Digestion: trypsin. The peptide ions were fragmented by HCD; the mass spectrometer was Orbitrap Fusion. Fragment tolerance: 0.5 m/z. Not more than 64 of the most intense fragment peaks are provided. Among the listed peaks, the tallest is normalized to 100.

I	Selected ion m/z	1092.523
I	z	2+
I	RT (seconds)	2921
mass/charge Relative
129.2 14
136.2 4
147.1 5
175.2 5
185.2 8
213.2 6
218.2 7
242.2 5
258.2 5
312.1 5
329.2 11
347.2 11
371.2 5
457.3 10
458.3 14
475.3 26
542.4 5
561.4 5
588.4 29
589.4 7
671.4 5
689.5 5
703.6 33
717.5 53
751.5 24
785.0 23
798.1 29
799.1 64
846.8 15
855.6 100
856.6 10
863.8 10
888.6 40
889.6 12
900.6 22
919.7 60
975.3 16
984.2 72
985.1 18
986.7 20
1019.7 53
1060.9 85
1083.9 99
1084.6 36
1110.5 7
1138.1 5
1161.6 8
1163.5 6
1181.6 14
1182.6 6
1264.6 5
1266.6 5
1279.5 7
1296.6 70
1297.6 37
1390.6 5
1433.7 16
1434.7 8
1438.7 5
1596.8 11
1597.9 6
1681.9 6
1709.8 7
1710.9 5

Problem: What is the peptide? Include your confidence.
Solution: LVFDDRNYSADHYLQEAK
Reliability: confident

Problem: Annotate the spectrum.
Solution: y1-H2O+ = 129.2; imm(Y) = 136.2; y1+ = 147.1; a2+ = 185.2; b2+ = 213.2; y2+ = 218.2; y3-H2O+ = 329.2; y3+ = 347.2; b4-H2O+ or y4-H2O+ = 457.3; y4-NH3+ or b4-NH3+ = 458.3; y4+ or b4+ = 475.3; y5+ = 588.4; y5+ 13C = 589.4; b12++ = 717.5; y6+ = 751.5; y13++ = 798.1; b13++ = 799.1; y14++ or b14++ = 855.6; y7+ = 888.6; y7+ 13C = 889.6; b15++ = 919.7; b16++ = 984.2; y16++ = 986.7; b17++ = 1019.7; p-H2O++ = 1083.9; b9+ = 1110.5; y10+ = 1161.6; b10-H2O+ = 1163.5; b10+ = 1181.6; b10+ 13C = 1182.6; b11-NH3+ = 1279.5; b11+ = 1296.6; b11+ 13C = 1297.6; b12+ = 1433.7; b12+ 13C = 1434.7; y12+ = 1438.7; b13+ = 1596.8; b13+ 13C = 1597.9; a14+ = 1681.9